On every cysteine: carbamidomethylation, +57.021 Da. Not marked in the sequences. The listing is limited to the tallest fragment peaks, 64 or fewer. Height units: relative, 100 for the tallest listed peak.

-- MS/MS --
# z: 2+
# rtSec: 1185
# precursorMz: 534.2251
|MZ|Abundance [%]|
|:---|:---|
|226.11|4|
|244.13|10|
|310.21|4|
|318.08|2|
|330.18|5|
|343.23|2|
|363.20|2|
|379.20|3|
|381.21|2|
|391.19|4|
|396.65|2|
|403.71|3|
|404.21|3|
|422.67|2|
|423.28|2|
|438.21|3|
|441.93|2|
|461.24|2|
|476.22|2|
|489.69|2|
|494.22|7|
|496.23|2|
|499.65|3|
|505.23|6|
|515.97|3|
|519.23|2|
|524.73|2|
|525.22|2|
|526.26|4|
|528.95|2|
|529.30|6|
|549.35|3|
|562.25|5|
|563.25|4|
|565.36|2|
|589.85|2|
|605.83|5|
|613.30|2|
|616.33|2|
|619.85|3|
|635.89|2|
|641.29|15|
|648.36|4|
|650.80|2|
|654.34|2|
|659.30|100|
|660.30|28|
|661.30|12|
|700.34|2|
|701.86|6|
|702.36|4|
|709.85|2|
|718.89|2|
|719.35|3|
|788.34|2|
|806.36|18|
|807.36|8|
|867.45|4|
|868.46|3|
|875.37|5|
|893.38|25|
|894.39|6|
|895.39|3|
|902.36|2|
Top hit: SSSFPGHSDF - 99%
PTMs: none | Elemental formula: C47H62N12O17 | Calculated monoisotopic mass: 1066.4356 Da | Share of listed intensity explained: 61% | Cleavages seen: 7 of 9 | Source protein: DnaJ homolog subfamily B member 2 (DNAJB2, P25686) | Measured neutral mass: 1066.436 Da
What each peak is: 244.13 is b3-H2O, 381.21 is a4, 391.19 is b4-H2O, 505.23 is y4, 562.25 is y5, 641.29 is y6-H2O, 659.30 is y6, 660.30 is y6 isotope, 700.34 is b7, 788.34 is y7-H2O, 806.36 is y7, 807.36 is y7 isotope, 875.37 is y8-H2O, 893.38 is y8, 894.39 is y8 isotope, 902.36 is b9

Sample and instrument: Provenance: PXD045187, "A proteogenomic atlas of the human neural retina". The sample was obtained from Homo sapiens. The peptides come from proteins digested with chymotrypsin. The instrument was timsTOF Pro 2. Fragment tolerance: 0.5 m/z.